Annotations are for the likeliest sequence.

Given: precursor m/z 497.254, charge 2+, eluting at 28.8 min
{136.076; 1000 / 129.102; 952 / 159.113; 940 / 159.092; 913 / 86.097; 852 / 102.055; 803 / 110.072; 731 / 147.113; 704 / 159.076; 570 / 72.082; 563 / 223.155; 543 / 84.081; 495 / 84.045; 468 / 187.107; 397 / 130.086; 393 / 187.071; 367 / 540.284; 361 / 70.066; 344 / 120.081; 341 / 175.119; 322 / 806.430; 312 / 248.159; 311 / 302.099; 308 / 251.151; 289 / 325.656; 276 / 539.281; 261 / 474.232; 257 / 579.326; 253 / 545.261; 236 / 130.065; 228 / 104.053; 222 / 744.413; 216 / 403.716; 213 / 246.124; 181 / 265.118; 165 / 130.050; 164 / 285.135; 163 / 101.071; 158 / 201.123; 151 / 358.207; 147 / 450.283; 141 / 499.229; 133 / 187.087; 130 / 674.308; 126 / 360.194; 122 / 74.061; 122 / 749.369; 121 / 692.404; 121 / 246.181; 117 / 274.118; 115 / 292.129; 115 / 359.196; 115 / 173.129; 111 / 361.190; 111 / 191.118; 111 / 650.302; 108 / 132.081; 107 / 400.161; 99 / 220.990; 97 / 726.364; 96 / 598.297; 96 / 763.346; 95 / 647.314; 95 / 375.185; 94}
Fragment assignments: 84.045 [imm E-H2O], 84.081 [imm K-NH3], 86.097 [imm L/I], 102.055 [imm E], 120.081 [imm F], 129.102 [y1-H2O], 130.086 [y1-NH3], 147.113 [y1], 159.076 [a2], 187.071 [b2], 302.099 [b3], 450.283 [y3], 579.326 [y4], 692.404 [y5]
Best candidate: DADIEFRK
Certainty: 98%
Modifications: none | Share of listed intensity explained: 35% | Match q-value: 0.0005 | Source protein: Poly(ADP-ribose) glycohydrolase (PARG, Q86W56) | Location: 348-355 | Organism: Homo sapiens

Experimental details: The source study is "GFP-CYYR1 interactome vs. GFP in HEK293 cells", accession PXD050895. Species sampled: Homo sapiens. Experimental condition: strain: HEK293; material: cell lysate; extract: GFP-Trap affinity pull-down. Proteolysis: trypsin. Tandem mass spectra were obtained on Q Exactive HF-X by means of HCD fragmentation.